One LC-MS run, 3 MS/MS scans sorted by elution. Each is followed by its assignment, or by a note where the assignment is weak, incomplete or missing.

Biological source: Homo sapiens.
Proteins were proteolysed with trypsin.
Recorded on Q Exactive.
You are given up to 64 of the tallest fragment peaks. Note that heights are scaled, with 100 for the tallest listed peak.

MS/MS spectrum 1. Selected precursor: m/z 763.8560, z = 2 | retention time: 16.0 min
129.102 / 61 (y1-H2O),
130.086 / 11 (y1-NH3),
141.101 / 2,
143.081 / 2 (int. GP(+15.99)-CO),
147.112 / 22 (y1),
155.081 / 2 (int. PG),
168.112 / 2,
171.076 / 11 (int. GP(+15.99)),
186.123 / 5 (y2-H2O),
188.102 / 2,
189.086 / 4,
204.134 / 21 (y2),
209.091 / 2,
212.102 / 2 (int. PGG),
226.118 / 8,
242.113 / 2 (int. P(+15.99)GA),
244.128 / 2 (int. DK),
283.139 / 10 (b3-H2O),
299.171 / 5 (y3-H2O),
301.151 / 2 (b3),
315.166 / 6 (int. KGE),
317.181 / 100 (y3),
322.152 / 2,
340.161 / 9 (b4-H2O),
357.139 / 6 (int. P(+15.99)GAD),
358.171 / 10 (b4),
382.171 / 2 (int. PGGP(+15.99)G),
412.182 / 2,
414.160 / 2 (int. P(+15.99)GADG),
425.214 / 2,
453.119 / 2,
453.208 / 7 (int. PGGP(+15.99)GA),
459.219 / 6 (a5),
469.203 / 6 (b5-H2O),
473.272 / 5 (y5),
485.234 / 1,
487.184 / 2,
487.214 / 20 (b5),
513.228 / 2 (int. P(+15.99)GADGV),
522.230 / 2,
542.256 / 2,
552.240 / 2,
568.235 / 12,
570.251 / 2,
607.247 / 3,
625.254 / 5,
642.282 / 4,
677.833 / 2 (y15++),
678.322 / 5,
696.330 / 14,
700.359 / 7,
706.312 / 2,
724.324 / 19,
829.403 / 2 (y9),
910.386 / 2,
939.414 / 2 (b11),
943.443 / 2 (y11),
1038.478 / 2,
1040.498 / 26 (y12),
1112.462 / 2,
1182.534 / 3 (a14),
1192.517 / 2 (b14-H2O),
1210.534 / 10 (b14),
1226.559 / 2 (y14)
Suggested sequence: GDKGEPGGP(+15.99)GADGVP(+15.99)GK (0.70)

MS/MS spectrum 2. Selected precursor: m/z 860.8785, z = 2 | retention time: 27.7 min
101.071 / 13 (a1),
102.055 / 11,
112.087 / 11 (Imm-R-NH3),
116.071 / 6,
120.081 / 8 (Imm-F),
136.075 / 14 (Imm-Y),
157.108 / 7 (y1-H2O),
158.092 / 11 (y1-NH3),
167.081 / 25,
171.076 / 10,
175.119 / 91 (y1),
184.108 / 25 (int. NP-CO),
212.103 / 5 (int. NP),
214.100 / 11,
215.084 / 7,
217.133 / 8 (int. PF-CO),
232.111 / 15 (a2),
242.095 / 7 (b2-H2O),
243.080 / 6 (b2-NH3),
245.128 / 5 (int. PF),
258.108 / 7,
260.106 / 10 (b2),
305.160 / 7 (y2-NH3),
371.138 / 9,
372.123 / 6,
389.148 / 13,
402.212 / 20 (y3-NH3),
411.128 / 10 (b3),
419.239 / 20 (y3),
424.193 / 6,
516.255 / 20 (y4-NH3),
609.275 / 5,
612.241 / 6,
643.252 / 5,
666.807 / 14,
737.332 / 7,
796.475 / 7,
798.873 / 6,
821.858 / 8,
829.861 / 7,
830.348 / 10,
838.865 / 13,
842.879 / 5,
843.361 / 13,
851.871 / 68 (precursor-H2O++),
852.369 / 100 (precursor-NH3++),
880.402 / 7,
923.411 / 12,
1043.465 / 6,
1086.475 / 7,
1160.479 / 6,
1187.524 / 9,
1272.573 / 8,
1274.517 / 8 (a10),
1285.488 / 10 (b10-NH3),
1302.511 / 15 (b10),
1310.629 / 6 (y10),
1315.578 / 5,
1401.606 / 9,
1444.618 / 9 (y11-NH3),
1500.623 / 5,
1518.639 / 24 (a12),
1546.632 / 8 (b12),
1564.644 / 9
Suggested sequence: QMEQTYWQANPFR and a sodium ion in place of a proton (+21.982 Da), position not fixed by the fragments (0.25)

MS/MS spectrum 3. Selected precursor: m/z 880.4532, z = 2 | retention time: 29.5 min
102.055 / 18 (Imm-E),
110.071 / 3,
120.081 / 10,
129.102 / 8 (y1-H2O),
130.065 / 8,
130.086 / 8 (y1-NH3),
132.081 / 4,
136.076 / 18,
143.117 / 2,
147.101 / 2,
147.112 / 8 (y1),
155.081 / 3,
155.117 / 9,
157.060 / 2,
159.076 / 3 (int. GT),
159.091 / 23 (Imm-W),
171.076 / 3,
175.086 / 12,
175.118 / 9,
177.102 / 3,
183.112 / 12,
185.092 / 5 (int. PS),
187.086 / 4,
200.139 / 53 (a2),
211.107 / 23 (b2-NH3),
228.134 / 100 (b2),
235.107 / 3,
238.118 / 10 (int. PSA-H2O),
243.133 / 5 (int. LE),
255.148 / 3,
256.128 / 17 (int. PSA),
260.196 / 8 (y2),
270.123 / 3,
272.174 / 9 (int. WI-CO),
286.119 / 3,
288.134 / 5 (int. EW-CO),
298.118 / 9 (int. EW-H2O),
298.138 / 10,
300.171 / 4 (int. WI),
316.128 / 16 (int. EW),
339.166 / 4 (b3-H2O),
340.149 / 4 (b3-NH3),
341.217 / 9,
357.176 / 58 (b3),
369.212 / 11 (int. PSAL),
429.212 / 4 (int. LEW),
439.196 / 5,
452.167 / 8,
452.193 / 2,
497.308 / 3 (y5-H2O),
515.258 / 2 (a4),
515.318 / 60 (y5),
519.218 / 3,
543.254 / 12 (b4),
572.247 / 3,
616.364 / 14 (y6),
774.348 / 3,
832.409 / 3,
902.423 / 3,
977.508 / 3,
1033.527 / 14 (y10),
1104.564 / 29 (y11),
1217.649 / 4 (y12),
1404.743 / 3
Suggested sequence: NLEWIAGGTW(+15.99)TPSALK (0.70)